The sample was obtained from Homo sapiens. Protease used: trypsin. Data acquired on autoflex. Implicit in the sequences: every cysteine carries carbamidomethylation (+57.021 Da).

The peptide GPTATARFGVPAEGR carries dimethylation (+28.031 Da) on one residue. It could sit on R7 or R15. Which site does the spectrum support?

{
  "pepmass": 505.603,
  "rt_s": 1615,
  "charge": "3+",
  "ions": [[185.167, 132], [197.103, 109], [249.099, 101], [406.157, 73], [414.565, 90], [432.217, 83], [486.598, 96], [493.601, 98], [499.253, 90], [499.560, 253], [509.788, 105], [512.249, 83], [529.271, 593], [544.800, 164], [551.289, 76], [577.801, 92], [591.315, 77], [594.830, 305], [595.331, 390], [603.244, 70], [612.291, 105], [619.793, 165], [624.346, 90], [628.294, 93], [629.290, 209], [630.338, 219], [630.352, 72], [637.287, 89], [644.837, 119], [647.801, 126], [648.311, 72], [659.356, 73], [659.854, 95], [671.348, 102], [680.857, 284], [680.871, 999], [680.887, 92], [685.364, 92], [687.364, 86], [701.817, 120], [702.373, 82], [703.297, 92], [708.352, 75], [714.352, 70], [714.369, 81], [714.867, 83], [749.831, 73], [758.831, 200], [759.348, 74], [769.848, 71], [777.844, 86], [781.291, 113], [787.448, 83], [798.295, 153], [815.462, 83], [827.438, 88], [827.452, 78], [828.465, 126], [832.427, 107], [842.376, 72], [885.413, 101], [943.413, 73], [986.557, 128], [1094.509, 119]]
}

R7 bears the modification, and the peptide is GPTATAR(+28.03)FGVPAEGR. The assignment to R7 agrees with y5 at 529.271, y8 at 832.427 and b10 at 986.557, while the assignment to R15 does not.

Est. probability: 0.85
Ions assigned: 432.22: y4, 529.27: y5, 685.36: y7, 832.43: y8, 594.83: y11^2, 630.35: y12^2, 680.87: y13^2, 486.60: y14^3, 499.25: b6, 986.56: b10, 512.25: y5-NH3, 595.33: y11^2 13C